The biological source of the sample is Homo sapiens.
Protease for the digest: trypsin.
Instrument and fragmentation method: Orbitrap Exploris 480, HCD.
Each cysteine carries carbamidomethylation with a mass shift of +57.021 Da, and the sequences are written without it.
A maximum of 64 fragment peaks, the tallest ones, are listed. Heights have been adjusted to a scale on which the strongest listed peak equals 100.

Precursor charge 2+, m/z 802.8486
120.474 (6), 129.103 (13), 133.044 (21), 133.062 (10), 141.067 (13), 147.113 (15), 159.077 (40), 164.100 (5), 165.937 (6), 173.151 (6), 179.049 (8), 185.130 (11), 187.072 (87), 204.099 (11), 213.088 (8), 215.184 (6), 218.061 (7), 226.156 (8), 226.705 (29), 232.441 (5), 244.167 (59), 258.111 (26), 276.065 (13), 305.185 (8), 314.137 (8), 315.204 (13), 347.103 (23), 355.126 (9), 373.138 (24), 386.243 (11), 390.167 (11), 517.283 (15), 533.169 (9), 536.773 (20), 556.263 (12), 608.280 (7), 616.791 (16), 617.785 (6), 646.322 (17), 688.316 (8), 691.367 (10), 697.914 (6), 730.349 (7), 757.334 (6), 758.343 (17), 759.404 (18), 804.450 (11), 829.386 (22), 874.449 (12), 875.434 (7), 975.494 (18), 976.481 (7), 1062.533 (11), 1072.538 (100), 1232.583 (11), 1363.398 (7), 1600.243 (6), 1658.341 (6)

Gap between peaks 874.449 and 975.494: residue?
Here the gap is 101.045, a match for threonine (T) with its residue mass of 101.048.

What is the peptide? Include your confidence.
GEADCPTDLEMAAPK - 0.99

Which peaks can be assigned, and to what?
m/z 147.113: y1
m/z 244.167: y2
m/z 315.204: y3
m/z 386.243: y4
m/z 517.283: y5
m/z 646.322: y6
m/z 759.404: y7
m/z 874.449: y8
m/z 975.494: y9
m/z 1072.538: y10
m/z 536.773: y10++
m/z 1232.583: y11
m/z 616.791: y11++
m/z 187.072: b2
m/z 258.111: b3
m/z 373.138: b4
m/z 533.169: b5
m/z 129.103: y1-H2O
m/z 226.156: y2-H2O
m/z 608.280: y11-NH3++
m/z 355.126: b4-H2O
m/z 159.077: a2
m/z 276.065: int DC
m/z 314.137: int PTD
m/z 347.103: int ADC
m/z 556.263: int PTDLE
m/z 133.044: immonium C(cam)

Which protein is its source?
Nucleolar transcription factor 1 (UBTF, P17480), residues 3 to 17.